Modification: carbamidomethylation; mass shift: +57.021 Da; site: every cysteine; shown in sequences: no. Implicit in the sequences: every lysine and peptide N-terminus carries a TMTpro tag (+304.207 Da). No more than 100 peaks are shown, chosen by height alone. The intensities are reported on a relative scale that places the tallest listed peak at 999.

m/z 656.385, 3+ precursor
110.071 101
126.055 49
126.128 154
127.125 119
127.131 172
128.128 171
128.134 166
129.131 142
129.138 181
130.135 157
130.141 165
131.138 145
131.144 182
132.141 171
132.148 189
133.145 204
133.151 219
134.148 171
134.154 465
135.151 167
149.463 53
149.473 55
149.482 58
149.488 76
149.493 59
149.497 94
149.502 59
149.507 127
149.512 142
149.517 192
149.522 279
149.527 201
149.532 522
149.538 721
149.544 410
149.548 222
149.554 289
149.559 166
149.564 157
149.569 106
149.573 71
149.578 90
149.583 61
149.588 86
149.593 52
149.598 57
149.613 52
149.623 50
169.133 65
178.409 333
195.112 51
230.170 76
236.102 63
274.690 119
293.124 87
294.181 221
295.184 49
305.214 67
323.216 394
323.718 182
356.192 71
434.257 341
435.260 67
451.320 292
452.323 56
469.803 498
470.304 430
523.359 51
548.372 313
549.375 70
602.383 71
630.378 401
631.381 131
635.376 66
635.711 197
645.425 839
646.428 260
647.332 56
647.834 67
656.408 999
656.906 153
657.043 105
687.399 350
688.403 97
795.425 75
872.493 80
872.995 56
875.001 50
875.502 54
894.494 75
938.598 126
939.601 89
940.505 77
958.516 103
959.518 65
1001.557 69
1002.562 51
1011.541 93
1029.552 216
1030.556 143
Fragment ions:
- 451.320: y1
- 548.372: y2
- 274.690: y2++
- 645.425: y3
- 323.216: y3++
- 938.598: y6
- 469.803: y6++
- 434.257: b1
- 630.378: b3
- 687.399: b4
- 958.516: b7
- 1029.552: b8
- 940.505: b7-H2O
- 1011.541: b8-H2O
- 602.383: a3
- 1001.557: a8
- 294.181: PPV internal
- 305.214: cleaved tag
- 126.128: reporter ion
- 127.125: reporter ion
- 127.131: reporter ion
- 128.128: reporter ion
- 128.134: reporter ion
- 129.131: reporter ion
- 129.138: reporter ion
- 130.135: reporter ion
- 130.141: reporter ion
- 131.138: reporter ion
- 131.144: reporter ion
- 132.141: reporter ion
- 132.148: reporter ion
- 133.145: reporter ion
- 133.151: reporter ion
- 134.148: reporter ion
- 134.154: reporter ion
- 135.151: reporter ion
- 295.184: PPV internal M+1
- 323.718: y3++ M+1
- 435.260: b1 M+1
- 452.323: y1 M+1
- 470.304: y6++ M+1
- 549.375: y2 M+1
- 631.381: b3 M+1
- 646.428: y3 M+1
- 688.403: b4 M+1
- 939.601: y6 M+1
- 959.518: b7 M+1
- 1002.562: a8 M+1
- 1030.556: b8 M+1
Possible identities:
1) EPVGPSSAPPVPPK	99%
Theoretical neutral mass: 1966.1385 Da
Matched intensity: 56%
Bonds covered: 8 of 13
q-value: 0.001
From protein: Regulation of nuclear pre-mRNA domain-containing protein 2 (RPRD2, Q5VT52)
Location: 1208-1221
Observed mass: 1966.133 Da

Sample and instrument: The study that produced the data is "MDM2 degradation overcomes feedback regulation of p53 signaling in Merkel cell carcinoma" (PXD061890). This sample is of Homo sapiens origin. Proteins were proteolysed with trypsin. Run on Orbitrap Fusion Lumos, fragmented with HCD.